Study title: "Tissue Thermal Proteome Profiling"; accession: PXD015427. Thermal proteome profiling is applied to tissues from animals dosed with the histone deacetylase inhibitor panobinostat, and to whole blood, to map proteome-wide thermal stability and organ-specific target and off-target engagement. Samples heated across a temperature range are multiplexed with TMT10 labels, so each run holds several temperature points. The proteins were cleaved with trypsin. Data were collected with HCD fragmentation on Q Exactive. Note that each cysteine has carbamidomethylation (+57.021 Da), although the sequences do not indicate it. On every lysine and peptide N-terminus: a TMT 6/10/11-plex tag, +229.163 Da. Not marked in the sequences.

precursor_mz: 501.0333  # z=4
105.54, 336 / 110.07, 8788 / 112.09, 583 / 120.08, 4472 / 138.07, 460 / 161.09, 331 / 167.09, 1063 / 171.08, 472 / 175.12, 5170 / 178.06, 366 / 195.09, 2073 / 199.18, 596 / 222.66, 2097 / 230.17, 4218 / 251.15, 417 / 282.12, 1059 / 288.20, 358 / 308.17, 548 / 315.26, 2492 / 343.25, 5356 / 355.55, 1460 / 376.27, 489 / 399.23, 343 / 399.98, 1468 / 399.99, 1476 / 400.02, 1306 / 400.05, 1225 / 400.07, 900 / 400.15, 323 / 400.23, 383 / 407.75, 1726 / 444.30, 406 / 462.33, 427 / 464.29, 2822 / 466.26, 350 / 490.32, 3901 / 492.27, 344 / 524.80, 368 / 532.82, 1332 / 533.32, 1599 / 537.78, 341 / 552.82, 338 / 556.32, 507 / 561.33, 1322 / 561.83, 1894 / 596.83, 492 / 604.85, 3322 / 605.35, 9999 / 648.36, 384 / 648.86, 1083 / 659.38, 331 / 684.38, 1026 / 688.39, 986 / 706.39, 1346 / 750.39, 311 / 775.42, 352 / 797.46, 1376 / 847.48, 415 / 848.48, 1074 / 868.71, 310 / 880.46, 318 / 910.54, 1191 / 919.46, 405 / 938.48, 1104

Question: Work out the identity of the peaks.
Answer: imm. H 110.07, imm. R-NH3 112.09, imm. F 120.08, internal GH-CO 167.09, y1 175.12, internal GH 195.09, y3++ 222.66, cleaved tag 230.17, internal HL 251.15, internal SGH 282.12, internal GHL 308.17, a1 315.26, b1 343.25, y8+++ 355.55, y6-NH3++ 399.23, y6++ 407.75, y3 444.30, a2 462.33, y7++ 464.29, y12+++ 466.26, b2 490.32, y8++ 532.82, y8++ iso1 533.32, b8++ 537.78, y9-NH3++ 552.82, y4-NH3 556.32, y9++ 561.33, y10++ 604.85, b3 605.35, y11++ 648.36, y5-NH3 684.38, b4-H2O 688.39, b4 706.39, b5-H2O 775.42, y6-NH3 797.46, b6 880.46, y7-NH3 910.54, b7-H2O 919.46

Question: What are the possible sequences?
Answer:
  IFDTSSGHLIQELRR (firm)

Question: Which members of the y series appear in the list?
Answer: y1, y3, y6, y7, y8, y9, y10, y11 and y12.

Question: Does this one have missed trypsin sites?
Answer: Yes, 1; the enzyme did not cut after R14.

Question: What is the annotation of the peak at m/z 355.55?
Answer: m/z 355.55 is identified as y8+++, representing the last 8 residues (HLIQELRR), charge 3+.